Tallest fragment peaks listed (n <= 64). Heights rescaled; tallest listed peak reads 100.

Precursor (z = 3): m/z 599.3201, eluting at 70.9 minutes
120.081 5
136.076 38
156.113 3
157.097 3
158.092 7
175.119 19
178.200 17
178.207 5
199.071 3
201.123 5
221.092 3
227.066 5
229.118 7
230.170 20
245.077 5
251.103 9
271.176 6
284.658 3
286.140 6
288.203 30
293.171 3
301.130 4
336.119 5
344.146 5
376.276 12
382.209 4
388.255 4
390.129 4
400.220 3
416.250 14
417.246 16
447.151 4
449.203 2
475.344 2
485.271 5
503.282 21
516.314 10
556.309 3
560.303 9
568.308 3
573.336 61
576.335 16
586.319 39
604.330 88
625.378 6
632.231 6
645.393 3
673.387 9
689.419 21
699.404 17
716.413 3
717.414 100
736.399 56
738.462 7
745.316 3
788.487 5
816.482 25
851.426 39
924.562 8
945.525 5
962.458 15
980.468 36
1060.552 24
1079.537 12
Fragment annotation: 175.119 [y1] | 288.203 [y2] | 417.246 [y3] | 516.314 [y4] | 573.336 [y5] | 736.399 [y6] | 851.426 [y7] | 980.468 [y8] | 1079.537 [y9] | 416.250 [b1] | 503.282 [b2] | 604.330 [b3] | 717.414 [b4] | 816.482 [b5] | 945.525 [b6] | 1060.552 [b7] | 158.092 [y1-NH3] | 271.176 [y2-NH3] | 400.220 [y3-NH3] | 556.309 [y5-NH3] | 962.458 [y8-H2O] | 485.271 [b2-H2O] | 586.319 [b3-H2O] | 699.404 [b4-H2O] | 388.255 [a1] | 576.335 [a3] | 689.419 [a4] | 788.487 [a5] | 157.097 [internal-GV] | 201.123 [internal-VE-CO] | 221.092 [internal-YG] | 227.066 [internal-ED-H2O] | 229.118 [internal-VE] | 245.077 [internal-ED] | 286.140 [internal-GVE] | 336.119 [internal-DYG] | 344.146 [internal-VED] | 449.203 [internal-YGVE] | 136.076 [Y immonium] | 230.170 [tag ion]
Best match: (+229.16)-WSTLVEDYGVELR
Confidence: very strong
Modified residues: a TMT 6/10/11-plex tag on the N-terminus
Chemical formula: C79[13C]4H127N18[15N]O25
Calculated mass: 1794.9355 Da
Intensity explained: 86%
Bonds covered: 12 of 12
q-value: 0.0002
Species: Mus musculus
Measured neutral mass: 1794.938 Da

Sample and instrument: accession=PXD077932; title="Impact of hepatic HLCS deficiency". This one is from Mus musculus. The sample: run type: fraction series; material: liver; genotype: Hlcs floxed; time: 24 h fasted; tmt mix: eGFP-injected control and iCre-injected Hlcs liver knockout; fraction: 4. Digestion protease: trypsin. Fragmentation by HCD; spectra measured on Orbitrap Fusion Lumos.